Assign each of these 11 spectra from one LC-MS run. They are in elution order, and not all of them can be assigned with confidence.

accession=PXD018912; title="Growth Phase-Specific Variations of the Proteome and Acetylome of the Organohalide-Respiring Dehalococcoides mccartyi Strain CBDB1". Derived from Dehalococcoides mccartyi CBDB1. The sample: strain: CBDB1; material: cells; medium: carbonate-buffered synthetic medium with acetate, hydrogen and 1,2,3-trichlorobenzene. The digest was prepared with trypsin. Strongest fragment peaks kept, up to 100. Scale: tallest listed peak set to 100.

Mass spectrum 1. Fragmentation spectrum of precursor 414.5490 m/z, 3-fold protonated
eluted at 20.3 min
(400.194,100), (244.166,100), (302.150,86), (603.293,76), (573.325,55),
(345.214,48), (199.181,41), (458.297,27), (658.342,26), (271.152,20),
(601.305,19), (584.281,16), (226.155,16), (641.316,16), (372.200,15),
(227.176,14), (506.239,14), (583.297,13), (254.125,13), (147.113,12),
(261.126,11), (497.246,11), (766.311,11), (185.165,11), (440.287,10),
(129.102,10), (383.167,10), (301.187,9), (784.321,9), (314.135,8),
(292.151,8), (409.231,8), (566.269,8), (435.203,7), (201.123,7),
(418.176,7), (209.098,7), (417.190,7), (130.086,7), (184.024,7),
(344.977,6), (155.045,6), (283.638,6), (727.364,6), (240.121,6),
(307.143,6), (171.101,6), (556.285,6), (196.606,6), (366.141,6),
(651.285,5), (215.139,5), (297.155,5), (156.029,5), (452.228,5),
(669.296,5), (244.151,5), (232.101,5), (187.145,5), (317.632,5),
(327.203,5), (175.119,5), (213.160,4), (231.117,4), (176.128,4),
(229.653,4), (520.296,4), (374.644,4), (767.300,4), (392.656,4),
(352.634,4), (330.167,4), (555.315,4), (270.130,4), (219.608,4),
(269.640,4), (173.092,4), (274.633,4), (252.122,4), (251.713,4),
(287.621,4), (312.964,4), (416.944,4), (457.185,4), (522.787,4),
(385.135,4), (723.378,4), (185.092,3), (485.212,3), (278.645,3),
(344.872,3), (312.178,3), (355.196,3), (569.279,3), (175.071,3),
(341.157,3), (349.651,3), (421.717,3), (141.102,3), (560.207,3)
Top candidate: unassigned

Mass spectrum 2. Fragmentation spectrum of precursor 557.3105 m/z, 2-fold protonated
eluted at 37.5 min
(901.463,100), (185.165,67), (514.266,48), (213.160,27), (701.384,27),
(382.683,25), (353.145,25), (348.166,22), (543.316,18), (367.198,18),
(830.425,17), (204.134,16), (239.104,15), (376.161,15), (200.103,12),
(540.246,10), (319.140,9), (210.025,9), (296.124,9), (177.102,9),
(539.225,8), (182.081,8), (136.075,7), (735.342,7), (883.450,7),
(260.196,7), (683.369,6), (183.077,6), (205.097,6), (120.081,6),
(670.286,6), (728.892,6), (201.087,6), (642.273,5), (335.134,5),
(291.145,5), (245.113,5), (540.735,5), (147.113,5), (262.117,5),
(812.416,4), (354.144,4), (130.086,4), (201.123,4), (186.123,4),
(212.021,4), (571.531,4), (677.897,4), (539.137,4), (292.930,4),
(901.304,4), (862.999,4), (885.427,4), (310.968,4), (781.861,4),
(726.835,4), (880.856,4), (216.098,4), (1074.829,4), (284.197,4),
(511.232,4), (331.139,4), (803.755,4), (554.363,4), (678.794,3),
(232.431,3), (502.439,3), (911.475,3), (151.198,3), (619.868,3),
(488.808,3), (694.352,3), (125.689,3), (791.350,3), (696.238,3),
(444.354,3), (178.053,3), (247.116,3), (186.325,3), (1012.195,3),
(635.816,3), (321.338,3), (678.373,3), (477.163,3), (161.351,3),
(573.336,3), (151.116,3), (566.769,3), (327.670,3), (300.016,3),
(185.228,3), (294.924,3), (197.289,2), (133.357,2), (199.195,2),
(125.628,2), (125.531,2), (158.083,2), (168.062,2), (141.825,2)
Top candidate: VIAEGTPADLK (90%)
Modifications: none | Calculated monoisotopic mass: 1112.6077 Da | Taxon: Dehalococcoides mccartyi | Stretches of unproven order: V1-I2, G5-T6, P7-D9
Fragment matches: y1-NH3 (130.086); y1 (147.113); a2 (185.165); b2 (213.160); y2 (260.196); b3 (284.197); y5 (543.316); y7-H2O (683.369); y7 (701.384); y8-H2O (812.416); y8 (830.425); y9-H2O (883.450); y9 (901.463)

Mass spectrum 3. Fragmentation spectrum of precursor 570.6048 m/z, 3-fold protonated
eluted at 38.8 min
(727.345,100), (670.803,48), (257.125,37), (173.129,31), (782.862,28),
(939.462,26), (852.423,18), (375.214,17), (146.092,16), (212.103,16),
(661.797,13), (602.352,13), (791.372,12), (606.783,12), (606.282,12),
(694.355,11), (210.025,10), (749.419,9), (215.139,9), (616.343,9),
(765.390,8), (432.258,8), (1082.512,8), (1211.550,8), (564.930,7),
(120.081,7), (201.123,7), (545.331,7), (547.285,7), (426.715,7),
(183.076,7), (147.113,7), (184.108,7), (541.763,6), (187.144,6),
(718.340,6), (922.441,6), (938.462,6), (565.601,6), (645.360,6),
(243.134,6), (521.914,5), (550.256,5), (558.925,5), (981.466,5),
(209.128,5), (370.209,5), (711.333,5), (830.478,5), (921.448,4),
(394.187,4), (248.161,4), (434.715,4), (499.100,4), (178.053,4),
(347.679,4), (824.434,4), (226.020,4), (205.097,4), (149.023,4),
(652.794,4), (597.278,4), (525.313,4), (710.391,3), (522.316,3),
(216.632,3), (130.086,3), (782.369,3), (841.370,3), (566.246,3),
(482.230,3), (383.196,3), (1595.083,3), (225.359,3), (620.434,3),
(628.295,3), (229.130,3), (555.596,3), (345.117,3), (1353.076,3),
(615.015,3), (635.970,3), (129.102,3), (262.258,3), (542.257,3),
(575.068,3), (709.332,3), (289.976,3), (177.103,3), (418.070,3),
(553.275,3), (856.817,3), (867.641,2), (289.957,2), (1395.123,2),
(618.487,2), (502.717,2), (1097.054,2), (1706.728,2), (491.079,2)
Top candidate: not identified

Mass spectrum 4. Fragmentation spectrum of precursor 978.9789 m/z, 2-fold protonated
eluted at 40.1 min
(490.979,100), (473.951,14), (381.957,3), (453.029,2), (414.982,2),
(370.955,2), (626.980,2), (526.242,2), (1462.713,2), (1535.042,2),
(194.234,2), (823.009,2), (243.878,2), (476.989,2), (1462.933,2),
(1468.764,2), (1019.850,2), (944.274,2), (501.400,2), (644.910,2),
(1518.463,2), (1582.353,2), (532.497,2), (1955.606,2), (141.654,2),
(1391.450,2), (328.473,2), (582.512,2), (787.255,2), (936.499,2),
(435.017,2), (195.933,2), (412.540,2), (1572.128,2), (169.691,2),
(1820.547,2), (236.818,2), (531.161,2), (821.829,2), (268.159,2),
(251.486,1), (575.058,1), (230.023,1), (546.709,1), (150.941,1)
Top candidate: not identified

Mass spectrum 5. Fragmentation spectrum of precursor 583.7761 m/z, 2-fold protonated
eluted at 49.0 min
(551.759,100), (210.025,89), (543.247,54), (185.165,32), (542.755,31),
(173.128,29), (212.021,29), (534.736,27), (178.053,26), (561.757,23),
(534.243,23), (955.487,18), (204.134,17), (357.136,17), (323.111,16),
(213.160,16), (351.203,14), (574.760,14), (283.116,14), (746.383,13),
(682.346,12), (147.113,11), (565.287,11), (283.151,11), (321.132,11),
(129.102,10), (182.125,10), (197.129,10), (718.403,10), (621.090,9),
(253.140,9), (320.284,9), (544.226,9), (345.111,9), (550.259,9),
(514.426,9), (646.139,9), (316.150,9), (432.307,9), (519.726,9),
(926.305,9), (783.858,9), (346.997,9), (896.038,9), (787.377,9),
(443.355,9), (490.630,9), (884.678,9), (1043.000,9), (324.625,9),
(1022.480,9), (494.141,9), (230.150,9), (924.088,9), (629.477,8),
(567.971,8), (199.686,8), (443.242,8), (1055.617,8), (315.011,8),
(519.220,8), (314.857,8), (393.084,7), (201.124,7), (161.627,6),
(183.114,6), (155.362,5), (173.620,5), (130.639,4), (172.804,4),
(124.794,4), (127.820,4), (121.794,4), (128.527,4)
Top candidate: no peptide assigned

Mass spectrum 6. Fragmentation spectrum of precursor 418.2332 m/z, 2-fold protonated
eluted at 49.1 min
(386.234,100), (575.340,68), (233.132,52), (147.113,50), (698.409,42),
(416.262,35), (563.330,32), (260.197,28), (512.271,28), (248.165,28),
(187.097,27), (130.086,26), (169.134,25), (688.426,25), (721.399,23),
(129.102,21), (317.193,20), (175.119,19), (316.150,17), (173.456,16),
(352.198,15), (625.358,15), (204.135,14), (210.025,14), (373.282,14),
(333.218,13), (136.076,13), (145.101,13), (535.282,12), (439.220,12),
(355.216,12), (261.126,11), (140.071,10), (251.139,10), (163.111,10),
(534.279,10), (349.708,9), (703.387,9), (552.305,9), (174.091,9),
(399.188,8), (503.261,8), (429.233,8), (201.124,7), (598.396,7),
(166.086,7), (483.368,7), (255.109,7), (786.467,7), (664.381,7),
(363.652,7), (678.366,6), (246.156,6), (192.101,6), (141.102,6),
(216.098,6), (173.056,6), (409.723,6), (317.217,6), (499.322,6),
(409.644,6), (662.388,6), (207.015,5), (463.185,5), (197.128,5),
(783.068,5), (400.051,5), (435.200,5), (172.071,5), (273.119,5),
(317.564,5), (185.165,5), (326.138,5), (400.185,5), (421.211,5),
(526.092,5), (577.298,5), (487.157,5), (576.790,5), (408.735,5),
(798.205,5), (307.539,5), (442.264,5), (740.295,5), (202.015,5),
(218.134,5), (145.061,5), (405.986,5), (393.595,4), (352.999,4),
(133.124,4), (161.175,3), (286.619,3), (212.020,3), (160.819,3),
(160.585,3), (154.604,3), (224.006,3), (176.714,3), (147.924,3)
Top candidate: M[+15.9949]LSDILK (75%)
Fragment matches: y1-H2O (129.102); y1-NH3 (130.086); y1 (147.113); b2-CH4SO (197.128); a2 (233.132); y2 (260.197); b2 (261.126); int(LSD) (316.150); y3 (373.282); prec-CH4SO^2 (386.234); b4-CH4SO (399.188); prec-NH3^2 (409.723); int(LSDI) (429.233); b4 (463.185); b5-CH4SO (512.271); y5 (575.340); b6-CH4SO (625.358); y6 (688.426)

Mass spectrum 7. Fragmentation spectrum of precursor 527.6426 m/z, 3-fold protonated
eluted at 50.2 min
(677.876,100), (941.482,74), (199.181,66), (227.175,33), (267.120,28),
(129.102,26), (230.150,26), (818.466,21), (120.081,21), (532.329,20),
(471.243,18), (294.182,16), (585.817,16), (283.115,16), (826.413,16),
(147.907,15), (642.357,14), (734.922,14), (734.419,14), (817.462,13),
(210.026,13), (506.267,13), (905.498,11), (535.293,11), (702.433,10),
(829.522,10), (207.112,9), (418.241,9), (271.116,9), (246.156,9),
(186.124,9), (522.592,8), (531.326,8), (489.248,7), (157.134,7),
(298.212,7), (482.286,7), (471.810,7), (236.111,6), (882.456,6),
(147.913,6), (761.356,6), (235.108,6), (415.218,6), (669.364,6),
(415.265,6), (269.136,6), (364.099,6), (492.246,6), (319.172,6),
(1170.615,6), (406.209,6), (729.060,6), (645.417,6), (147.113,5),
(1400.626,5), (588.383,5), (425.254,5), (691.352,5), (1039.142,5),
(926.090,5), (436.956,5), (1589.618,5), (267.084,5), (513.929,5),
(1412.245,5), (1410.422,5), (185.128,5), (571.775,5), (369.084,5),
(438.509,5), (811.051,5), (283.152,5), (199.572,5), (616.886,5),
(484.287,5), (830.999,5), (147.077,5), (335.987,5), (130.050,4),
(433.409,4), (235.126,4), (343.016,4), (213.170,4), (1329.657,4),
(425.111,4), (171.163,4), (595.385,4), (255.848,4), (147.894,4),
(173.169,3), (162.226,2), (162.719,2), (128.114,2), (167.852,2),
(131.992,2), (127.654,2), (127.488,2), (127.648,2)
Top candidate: LLAITKPGNGQIEAR (95%)
Modifications: none | Calculated monoisotopic mass: 1579.9046 Da | Taxon: Dehalococcoides mccartyi | Stretches of unproven order: P7-E13, A14-R15
Fragment matches: a2 (199.181); b2 (227.175); y2 (246.156); b3 (298.212); y9^2 (471.243); y10^2 (535.293); y11^2 (585.817); y12^2 (642.357); y13-NH3^2 (669.364); y13^2 (677.876); y14^2 (734.419); y14^2 M+1 (734.922); y8-H2O (826.413); y9 (941.482); y11 (1170.615)

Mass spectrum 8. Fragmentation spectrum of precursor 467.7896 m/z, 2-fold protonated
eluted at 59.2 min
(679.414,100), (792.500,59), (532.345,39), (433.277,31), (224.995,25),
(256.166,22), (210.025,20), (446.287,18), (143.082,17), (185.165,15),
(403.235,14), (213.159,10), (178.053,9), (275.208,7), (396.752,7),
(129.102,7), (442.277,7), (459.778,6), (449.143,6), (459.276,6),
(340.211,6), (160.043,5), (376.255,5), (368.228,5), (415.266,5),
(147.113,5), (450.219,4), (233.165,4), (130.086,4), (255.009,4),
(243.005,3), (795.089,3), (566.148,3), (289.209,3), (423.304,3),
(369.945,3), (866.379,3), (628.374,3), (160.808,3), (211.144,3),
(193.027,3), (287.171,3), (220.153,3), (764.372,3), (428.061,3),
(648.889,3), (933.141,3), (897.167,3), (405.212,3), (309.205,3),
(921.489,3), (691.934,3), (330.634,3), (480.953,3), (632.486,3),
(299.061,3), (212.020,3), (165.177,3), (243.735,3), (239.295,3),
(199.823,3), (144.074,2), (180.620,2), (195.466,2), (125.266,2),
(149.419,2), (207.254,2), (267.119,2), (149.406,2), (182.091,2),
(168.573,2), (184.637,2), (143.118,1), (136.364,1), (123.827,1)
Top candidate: unknown

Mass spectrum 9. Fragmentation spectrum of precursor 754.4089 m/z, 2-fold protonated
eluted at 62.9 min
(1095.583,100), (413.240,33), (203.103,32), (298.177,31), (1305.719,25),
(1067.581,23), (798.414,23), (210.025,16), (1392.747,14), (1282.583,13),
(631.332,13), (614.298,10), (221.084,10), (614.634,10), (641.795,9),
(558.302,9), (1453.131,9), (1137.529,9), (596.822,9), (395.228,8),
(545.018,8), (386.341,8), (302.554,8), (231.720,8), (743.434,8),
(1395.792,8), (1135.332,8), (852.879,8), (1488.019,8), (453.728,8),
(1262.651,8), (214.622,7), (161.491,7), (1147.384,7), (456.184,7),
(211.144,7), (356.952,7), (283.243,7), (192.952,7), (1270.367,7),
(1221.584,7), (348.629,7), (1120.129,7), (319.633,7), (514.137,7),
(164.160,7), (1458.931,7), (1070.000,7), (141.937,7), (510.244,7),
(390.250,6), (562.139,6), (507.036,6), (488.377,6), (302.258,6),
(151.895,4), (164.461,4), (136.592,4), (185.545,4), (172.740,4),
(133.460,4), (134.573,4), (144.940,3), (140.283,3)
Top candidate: VIRDGEQPSLPLSP (85%)
Modifications: none | Calculated monoisotopic mass: 1506.8042 Da | Taxon: Dehalococcoides mccartyi | Stretches of unproven order: V1-Q7, P8-L10
Fragment matches: y2 (203.103); y3-H2O (298.177); y4-H2O (395.228); y4 (413.240); b11^2 (596.822); b7 (798.414); a10 (1067.581); b10 (1095.583); b12 (1305.719); b13 (1392.747)

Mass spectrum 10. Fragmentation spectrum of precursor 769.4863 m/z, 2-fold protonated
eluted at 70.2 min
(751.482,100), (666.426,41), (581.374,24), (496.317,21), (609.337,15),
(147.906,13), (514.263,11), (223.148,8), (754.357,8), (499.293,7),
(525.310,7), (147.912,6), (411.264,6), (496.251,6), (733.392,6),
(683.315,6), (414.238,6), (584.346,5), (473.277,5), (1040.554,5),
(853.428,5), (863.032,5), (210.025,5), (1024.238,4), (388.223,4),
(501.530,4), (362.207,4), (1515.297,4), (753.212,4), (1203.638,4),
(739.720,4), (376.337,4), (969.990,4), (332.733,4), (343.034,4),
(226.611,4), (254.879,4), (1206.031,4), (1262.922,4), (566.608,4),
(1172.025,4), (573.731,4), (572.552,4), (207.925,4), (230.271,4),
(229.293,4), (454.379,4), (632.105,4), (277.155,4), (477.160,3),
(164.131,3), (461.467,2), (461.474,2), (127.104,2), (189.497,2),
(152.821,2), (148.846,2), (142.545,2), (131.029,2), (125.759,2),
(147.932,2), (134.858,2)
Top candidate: unidentified

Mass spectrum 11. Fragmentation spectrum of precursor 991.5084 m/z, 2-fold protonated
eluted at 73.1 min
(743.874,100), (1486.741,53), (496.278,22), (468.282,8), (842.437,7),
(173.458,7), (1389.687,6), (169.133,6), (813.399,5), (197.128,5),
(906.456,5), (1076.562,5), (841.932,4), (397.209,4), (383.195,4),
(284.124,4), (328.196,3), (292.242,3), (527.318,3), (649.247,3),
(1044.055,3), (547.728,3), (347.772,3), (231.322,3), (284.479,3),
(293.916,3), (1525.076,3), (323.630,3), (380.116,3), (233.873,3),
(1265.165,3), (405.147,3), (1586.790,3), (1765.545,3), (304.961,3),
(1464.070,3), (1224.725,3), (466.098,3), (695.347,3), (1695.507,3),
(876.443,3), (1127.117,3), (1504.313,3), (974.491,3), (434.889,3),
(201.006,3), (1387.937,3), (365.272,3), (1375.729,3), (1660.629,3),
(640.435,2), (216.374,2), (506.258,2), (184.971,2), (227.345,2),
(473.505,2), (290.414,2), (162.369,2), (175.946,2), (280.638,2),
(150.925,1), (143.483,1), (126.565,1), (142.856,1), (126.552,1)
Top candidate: IGEPVPPSETVTTAEDALR (90%)
Modifications: none | Calculated monoisotopic mass: 1981.0004 Da | Taxon: Dehalococcoides mccartyi | Stretches of unproven order: I1-E3, P7-E9, T10-V11, T12-R19
Fragment matches: int(PV-CO) (169.133); int(PV) (197.128); int(GEP) (284.124); int(GEPV) (383.195); b4 (397.209); a5 (468.282); b5 (496.278); y13^2 (695.347); y14^2 (743.874); y16^2 (841.932); y16^2 M+1 (842.437); y8 (876.443); b9 (906.456); y10 (1076.562); y13 (1389.687); y14 (1486.741)